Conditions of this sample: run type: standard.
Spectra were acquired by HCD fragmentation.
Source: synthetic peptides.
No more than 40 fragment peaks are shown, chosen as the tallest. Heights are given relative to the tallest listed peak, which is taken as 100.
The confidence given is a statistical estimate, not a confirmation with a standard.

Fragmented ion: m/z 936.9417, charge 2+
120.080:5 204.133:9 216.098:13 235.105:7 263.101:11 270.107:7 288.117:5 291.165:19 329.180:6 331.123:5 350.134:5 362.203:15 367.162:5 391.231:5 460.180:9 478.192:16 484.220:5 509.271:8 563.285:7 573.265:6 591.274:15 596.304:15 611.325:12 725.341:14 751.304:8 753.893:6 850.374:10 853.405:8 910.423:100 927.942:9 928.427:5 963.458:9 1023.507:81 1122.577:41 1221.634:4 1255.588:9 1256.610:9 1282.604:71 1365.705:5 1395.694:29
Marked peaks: 910.42 -> y(9), 1023.51 -> y(10), 1282.60 -> y(12), 1122.58 -> y(11), 1395.69 -> y(13), 291.17 -> y(3), 478.19 -> b(4), 362.20 -> y(4), 596.30 -> y(6), 591.27 -> b(5), 725.34 -> y(7), 216.10 -> int SQ, 263.10 -> b(2), 850.37 -> b(7), 460.18 -> b(4)-H2O, 927.94 -> prec-H2O++, 963.46 -> b(8), 204.13 -> y(2), 853.41 -> y(8), 509.27 -> y(5), 751.30 -> b(6), 235.11 -> a(2), 563.29 -> a(5), 329.18 -> int SQL, 573.27 -> b(5)-H2O, 120.08 -> imm(F), 928.43 -> prec-NH3++, 350.13 -> b(3), 331.12 -> int DSQ
Proposed sequence: FDSQLC(cam)VLGQESFASGK
Conf.: 99%
PTMs: carbamidomethylation on C6
Formula: C81H125N21O28S
Monoisotopic mass: 1871.8724 Da
Explained intensity: 88%
Bonds covered: 14 of 16